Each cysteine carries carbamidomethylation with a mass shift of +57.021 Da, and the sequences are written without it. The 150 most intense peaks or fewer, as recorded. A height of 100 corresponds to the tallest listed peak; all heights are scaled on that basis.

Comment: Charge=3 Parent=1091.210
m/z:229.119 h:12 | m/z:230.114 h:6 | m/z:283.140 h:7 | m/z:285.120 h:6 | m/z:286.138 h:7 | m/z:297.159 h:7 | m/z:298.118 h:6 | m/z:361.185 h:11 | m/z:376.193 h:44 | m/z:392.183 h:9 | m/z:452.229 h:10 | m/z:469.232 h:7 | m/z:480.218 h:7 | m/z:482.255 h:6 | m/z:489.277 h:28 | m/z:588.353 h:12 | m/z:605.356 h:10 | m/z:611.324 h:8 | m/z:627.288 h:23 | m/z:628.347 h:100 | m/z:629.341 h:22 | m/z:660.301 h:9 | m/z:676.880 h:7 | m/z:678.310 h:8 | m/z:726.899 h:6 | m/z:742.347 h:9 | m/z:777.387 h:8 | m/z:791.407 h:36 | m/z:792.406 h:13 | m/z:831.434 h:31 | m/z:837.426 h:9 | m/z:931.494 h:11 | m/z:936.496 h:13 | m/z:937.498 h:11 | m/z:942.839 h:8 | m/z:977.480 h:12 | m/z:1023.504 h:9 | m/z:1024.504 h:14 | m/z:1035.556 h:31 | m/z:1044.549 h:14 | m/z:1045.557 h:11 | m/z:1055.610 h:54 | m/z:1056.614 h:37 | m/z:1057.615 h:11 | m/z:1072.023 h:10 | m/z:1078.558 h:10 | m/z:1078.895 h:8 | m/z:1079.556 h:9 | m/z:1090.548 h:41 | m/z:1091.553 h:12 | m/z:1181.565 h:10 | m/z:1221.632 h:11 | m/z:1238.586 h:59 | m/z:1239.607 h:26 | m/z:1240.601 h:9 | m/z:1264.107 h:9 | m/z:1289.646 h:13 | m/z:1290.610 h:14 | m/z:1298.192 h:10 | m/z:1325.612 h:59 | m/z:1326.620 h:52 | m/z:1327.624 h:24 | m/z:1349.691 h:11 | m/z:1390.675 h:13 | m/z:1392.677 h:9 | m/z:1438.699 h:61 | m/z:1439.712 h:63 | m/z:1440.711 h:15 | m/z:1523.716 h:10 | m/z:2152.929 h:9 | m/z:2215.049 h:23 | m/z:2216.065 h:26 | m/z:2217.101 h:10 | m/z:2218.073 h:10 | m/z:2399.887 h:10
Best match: [Acetyl]-KCDVDIRKDLYANTVLSGGTTMYPGIADR (fairly high)
Modifications: acetylation on the N-terminus | Formula: C140H227N39O47S2 | Order not shown by the fragments: K1-K8, D9-V15, G19-T20, T21-M22, P24-I26, A27-R29
Explained peaks: 361.185 is y3 | 392.183 is internal-DLY | 611.324 is y6-NH3 | 628.347 is y6 | 791.407 is y7 | 792.406 is y7 isotope | 1023.504 is y9 | 1181.565 is y11 | 1238.586 is y12 | 1298.192 is y24-NH3++ | 1325.612 is y13 | 1326.620 is y13 isotope | 1327.624 is y13 2nd isotope | 1390.675 is b25-H2O++ | 1438.699 is y14 | 1439.712 is y14 isotope | 1440.711 is y14 2nd isotope | 2215.049 is y21 | 2216.065 is y21 isotope
Probable co-eluting peptide: LNDHFPLVVWQTGSGTQTNMNVNEVISNR (3+, m/z 1090.87): 376.193 is y3 | 480.218 is b4 | 489.277 is y4 | 627.288 is b5 | 831.434 is y7 | 837.426 is b7 | 936.496 is b8 | 1044.549 is y9

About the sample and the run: Derived from Homo sapiens. Conditions of this sample: material: colon mucosa biopsy (sigmoid); clinical group: ulcerative colitis (non-inflamed tissue); method: nanoLC C18, Q Exactive Plus, positive DDA, label-free. Fragmentation | HCD.